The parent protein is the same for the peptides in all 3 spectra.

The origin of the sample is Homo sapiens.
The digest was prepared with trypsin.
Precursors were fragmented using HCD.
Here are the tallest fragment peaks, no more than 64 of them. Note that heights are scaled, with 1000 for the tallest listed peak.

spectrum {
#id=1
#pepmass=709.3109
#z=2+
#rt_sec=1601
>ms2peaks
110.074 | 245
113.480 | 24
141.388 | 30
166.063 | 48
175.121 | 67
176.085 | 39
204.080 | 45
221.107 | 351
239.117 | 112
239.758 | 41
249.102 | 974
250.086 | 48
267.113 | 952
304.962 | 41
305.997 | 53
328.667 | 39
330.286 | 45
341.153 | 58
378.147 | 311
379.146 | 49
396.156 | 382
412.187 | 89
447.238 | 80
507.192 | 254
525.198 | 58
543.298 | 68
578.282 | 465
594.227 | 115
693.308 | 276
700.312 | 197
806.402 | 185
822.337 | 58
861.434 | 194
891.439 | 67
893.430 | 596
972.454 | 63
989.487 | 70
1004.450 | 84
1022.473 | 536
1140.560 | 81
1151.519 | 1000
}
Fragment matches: imm. H (110.07), y1 (175.12), a2 (239.12), b2-H2O (249.10), b2 (267.11), b3-H2O (378.15), b3 (396.16), y4 (447.24), b4-H2O (507.19), b4 (525.20), y5 (578.28), b5-H2O (594.23), y6 (693.31), precursor-H2O++ (700.31), y7 (806.40), b7-H2O (822.34), y8 (893.43), y9 (1022.47), y10 (1151.52)
Ranked matches:
* EHQ(+0.98)ESLDMNSAR (confidence 99%)

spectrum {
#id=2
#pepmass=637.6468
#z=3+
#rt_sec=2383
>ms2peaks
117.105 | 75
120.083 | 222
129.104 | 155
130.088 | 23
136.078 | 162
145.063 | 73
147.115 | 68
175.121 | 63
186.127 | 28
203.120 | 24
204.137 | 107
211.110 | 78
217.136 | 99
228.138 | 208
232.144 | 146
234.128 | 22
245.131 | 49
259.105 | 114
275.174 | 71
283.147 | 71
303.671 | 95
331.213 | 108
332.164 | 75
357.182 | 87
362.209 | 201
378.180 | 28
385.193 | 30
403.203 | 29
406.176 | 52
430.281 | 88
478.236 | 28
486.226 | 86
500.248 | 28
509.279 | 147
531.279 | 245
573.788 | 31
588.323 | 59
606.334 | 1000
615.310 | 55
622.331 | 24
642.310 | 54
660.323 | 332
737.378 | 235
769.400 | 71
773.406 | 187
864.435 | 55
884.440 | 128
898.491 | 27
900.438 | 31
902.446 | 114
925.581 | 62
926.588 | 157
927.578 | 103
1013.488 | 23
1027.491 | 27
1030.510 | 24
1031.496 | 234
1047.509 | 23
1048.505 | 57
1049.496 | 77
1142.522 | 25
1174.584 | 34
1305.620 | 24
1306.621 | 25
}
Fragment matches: imm. F (120.08), y1-H2O (129.10), y1-NH3 (130.09), imm. Y (136.08), b2 (145.06), y1 (147.12), y2-H2O (186.13), y2 (204.14), int. PF-CO (217.14), int. PF (245.13), b3 (259.11), y3 (275.17), y6++ (303.67), int. PFS (332.16), y4 (362.21), a4 (378.18), int. PFSA (403.20), b4 (406.18), y5 (509.28), y6-H2O (588.32), y6 (606.33), y7 (737.38), b8 (864.44), y8 (884.44), b9 (1027.49), y9 (1047.51), b10 (1174.58), b11 (1305.62), b11 isotope (1306.62)
Ranked matches:
* SGNFKKSDYFMPFSAGK (confidence 99%)

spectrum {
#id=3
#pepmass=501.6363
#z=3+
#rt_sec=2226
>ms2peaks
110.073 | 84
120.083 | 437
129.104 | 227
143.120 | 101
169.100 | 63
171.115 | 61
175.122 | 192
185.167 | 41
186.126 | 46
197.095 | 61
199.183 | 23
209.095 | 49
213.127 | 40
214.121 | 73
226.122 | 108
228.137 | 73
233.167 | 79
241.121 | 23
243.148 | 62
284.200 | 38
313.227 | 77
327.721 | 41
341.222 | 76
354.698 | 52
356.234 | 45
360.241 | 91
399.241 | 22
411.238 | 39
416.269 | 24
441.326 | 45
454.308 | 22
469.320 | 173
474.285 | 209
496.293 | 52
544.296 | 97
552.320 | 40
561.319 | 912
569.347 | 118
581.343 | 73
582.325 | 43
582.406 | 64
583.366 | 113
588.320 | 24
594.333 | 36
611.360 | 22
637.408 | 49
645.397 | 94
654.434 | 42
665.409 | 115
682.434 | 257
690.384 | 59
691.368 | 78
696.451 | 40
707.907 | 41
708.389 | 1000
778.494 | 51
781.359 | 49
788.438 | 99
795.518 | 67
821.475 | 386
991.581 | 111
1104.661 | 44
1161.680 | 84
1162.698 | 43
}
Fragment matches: imm. F (120.08), int. GL-CO (143.12), int. GL (171.12), y1 (175.12), a2 (186.13), b2-NH3 (197.10), b2 (214.12), int. GLG (228.14), int. NK (243.15), int. LGI (284.20), int. GLGI (341.22), y6++ (354.70), int. KGLG (356.23), y3 (360.24), b4 (399.24), y7++ (411.24), y4 (474.29), y9++ (496.29), y5-NH3 (544.30), b6-NH3 (552.32), y5 (561.32), b6 (569.35), y11++ (581.34), y12++ (645.40), a7 (654.43), b7-NH3 (665.41), b7 (682.43), y6-H2O (690.38), y6-NH3 (691.37), y6 (708.39), b8-NH3 (778.49), b8 (795.52), y7 (821.48), y9 (991.58), y10 (1104.66), y11 (1161.68)
Ranked matches:
* VNKGLGILFSNGKR (confidence 99%)

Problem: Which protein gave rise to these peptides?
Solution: Cytochrome P450 2C18 (CYP2C18, P33260).

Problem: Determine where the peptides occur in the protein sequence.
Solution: VNKGLGILFSNGKR (106-119), EHQESLDMNSAR (250-261), SGNFKKSDYFMPFSAGK (416-432).

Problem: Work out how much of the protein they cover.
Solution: The covered part amounts to 43 of 490 residues (9%).